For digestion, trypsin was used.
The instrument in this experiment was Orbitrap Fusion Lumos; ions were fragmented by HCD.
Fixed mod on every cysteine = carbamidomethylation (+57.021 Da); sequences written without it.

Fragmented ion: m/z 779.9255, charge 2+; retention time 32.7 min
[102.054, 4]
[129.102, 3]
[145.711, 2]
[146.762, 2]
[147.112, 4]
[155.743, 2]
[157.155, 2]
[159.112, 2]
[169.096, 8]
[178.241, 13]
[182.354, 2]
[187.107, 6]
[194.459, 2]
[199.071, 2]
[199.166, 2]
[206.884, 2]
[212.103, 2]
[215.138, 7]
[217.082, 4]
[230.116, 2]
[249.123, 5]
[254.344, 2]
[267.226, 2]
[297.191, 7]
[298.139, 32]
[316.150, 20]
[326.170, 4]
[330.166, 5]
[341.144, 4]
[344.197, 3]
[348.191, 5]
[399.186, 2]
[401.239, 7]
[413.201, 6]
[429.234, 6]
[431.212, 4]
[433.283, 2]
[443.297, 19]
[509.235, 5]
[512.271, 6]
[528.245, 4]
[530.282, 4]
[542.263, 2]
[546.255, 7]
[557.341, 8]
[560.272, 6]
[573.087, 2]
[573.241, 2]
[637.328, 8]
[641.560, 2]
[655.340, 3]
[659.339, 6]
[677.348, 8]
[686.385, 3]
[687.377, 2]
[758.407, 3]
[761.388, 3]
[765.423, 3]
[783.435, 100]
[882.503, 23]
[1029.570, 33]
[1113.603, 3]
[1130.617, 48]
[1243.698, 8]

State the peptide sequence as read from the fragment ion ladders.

With a charge of 2+, the precursor at m/z 779.9255 amounts to 1557.836 Da as a neutral molecule.

y ions: C-terminus first, starting mass water plus a proton (19.018):
y1 147.112: +128.094 = K
y(n) 443.297: +296.185 = a gap (residues unknown)
y(n) 557.341: +114.044 = N
y(n) 686.385: +129.044 = E
y(n) 783.435: +97.050 = P
y(n) 882.503: +99.068 = V
y(n) 1029.570: +147.067 = F
y(n) 1130.617: +101.047 = T
y(n) 1243.698: +113.081 = L/I
From the final y ion to the whole peptide (MH+): 315.15 = a gap (residues unknown)

With a proton (1.007) as the starting point, the b ladder from the N-terminus reads:
b2 187.107: +186.100 = a gap that may be S + V (this step gives no order)
b3 316.150: +129.043 = E
b4 429.234: +113.084 = L/I
b5 530.282: +101.048 = T
b6 677.348: +147.066 = F

Reading, N- to C-terminus: {186.100}ELTFVPEN{296.185}K (unresolved stretches are given as masses). Read L as L or I.

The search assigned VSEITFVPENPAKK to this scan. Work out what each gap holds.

The gap of 186.100 is VS, calculated 186.100.
The gap of 296.185 is PAK, calculated 296.185.
The peptide's calculated mass is 1557.840 Da.

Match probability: 0.99
Peak identities: 147.11 (y1); 443.30 (y4); 557.34 (y5); 686.39 (y6); 783.44 (y7); 882.50 (y8); 1029.57 (y9); 1130.62 (y10); 1243.70 (y11); 187.11 (b2); 316.15 (b3); 429.23 (b4); 530.28 (b5); 677.35 (b6); 129.10 (y1-H2O); 765.42 (y7-H2O); 169.10 (b2-H2O); 298.14 (b3-H2O); 512.27 (b5-H2O); 659.34 (b6-H2O); 758.41 (b7-H2O); 159.11 (a2); 401.24 (a4); 199.07 (int SE-H2O); 212.10 (int NP); 215.14 (int IT); 217.08 (int SE); 249.12 (int TF); 297.19 (int PAK); 326.17 (int VPE); 330.17 (int SEI); 341.14 (int PEN); 344.20 (int FVP); 348.19 (int TFV); 431.21 (int SEIT); 509.24 (int PENPA); 637.33 (int PENPAK); 102.05 (Imm-E)